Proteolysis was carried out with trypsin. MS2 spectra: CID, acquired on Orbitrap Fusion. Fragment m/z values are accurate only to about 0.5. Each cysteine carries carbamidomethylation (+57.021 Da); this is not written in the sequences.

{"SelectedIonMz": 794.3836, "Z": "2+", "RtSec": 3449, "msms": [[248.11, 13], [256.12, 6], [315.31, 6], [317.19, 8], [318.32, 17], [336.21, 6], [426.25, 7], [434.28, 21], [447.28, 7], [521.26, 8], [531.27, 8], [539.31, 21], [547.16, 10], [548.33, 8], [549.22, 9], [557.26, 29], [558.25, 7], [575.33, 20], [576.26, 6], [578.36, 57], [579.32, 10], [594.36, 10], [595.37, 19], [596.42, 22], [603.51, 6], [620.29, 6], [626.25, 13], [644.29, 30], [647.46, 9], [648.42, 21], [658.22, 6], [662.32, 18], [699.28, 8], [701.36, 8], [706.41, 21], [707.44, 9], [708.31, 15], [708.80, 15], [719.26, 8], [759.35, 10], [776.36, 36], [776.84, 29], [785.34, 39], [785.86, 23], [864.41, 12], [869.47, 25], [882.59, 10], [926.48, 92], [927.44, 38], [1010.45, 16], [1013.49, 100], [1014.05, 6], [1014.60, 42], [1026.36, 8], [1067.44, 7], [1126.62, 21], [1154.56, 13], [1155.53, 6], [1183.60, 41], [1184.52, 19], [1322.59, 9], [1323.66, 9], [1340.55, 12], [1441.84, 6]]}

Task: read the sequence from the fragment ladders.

Given a precursor m/z of 794.3836 and a charge of 2+, the neutral mass equals 1586.753 Da.

y series | from C-terminus | start H2O + H+ (19.018):
y2 248.11: +229.09 = a gap (could be D + N, or K/Q + T, in either order)
y? 434.28: +186.17 = a gap (could be W, or A + D, or E + G, or S + V, in either order)
y? 521.26: +86.98 = S
y? 578.36: +57.10 = G
y? 706.41: +128.05 = K/Q
y? 869.47: +163.06 = Y
y? 926.48: +57.01 = G
y? 1013.49: +87.01 = S
y? 1126.62: +113.13 = L/I
y? 1183.60: +56.98 = G
From the last y ion up to MH+: 404.16 = a gap (residues unknown)

Starting from a proton (1.007), the b series reads from the N-terminus:
b? 575.33: +574.32 = a gap (residues unknown)
b? 662.32: +86.99 = S
b? 719.26: +56.94 = G
b? 1010.45: +291.19 = a gap (could be C(+57.02) + M, or K/Q + Y, in either order)
b? 1067.44: +56.99 = G
b? 1154.56: +87.12 = S
b? 1340.55: +185.99 = a gap (could be W, or A + D, or E + G, or S + V, in either order)
b? 1441.84: +101.29 = T
From the final b ion to the whole peptide (MH+ minus water): 127.91 = K/Q

What the steps support is {404.16}GLSGY(K/Q)GS{185.99}T(K/Q); they leave the rest open. L stands for leucine or isoleucine, which have the same mass.

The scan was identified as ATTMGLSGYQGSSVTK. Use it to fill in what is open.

404.16 = ATTM (calculated 404.173)
185.99 = SV (calculated 186.100)
The peptide's calculated mass is 1586.761 Da.

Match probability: 0.99
Matched peaks: 1013.49 [y10] | 926.48 [y9] | 578.36 [y6] | 1183.60 [y12] | 785.34 [precursor-H2O++] | 927.44 [y9 M+1] | 644.29 [b7-H2O] | 557.26 [b6-H2O] | 869.47 [y8] | 1126.62 [y11] | 706.41 [y7] | 434.28 [y4] | 575.33 [b6] | 1184.52 [y12 M+1] | 662.32 [b7] | 1010.45 [b10] | 708.31 [y14++] | 248.11 [y2] | 1154.56 [b12] | 1340.55 [b14] | 864.41 [b9-H2O] | 579.32 [y6 M+1] | 759.35 [y15++] | 707.44 [y7 M+1] | 1322.59 [b14-H2O] | 1323.66 [b14-H2O M+1] | 701.36 [b8-H2O] | 521.26 [y5] | 719.26 [b8] | 1067.44 [b11] | 426.25 [y8-H2O++] | 256.12 [b3-H2O] | 576.26 [b6 M+1] | 1155.53 [b12 M+1] | 1441.84 [b15]